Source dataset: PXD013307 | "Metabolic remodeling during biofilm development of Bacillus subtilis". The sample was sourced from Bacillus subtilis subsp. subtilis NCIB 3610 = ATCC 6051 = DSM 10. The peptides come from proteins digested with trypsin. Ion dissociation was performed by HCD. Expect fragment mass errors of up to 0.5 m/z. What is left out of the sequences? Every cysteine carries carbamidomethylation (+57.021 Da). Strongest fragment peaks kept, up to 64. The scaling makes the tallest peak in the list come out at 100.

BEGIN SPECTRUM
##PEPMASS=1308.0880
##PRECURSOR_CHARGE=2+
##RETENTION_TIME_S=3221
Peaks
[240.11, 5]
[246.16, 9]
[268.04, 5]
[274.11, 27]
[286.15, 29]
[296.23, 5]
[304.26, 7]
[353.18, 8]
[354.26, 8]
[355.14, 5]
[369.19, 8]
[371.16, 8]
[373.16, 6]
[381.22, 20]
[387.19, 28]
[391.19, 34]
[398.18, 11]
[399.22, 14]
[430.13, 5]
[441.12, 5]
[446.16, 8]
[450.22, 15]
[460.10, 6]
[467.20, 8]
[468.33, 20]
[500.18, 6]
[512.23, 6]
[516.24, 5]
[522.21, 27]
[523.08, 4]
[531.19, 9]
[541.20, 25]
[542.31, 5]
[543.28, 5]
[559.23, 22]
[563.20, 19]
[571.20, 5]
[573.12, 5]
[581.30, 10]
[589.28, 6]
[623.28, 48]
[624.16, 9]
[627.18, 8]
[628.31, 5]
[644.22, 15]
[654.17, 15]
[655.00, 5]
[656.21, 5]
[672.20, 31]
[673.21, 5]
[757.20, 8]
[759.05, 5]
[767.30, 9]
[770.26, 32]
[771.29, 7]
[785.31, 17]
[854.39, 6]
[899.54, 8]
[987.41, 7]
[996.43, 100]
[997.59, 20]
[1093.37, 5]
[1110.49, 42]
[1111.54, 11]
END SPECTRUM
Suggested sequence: EGVLCLLSDSTNSENPEFTMSER
Certainty: 0.99
PTMs: only the fixed ones
Molecular formula: C107H171N29O43S2
Precursor mass error: +3.3 ppm
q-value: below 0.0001
Protein match: Ribonuclease J1 (rnjA, Q45493)
Measured neutral mass: 2614.161 Da
Order not shown by the fragments: E1-V3, S8-D9, S10-E14, P16-E17, E22-R23
Annotated peaks:
| m/z | ion |
|---|---|
| 268.04 | b3-H2O |
| 286.15 | b3 |
| 304.26 | y2 |
| 371.16 | a4 |
| 373.16 | y3-H2O |
| 381.22 | b4-H2O |
| 391.19 | y3 |
| 399.22 | b4 |
| 522.21 | y4 |
| 523.08 | y4 iso1 |
| 531.19 | a5 |
| 541.20 | b5-H2O |
| 542.31 | b5-H2O iso1 |
| 559.23 | b5 |
| 623.28 | y5 |
| 624.16 | y5 iso1 |
| 672.20 | b6 |
| 673.21 | b6 iso1 |
| 770.26 | y6 |
| 785.31 | b7 |
| 854.39 | b8-H2O |
| 987.41 | b9 |
| 996.43 | y8 |
| 997.59 | y8 iso1 |
| 1093.37 | y9-NH3 |
| 1110.49 | y9 |
| 1111.54 | y9 iso1 |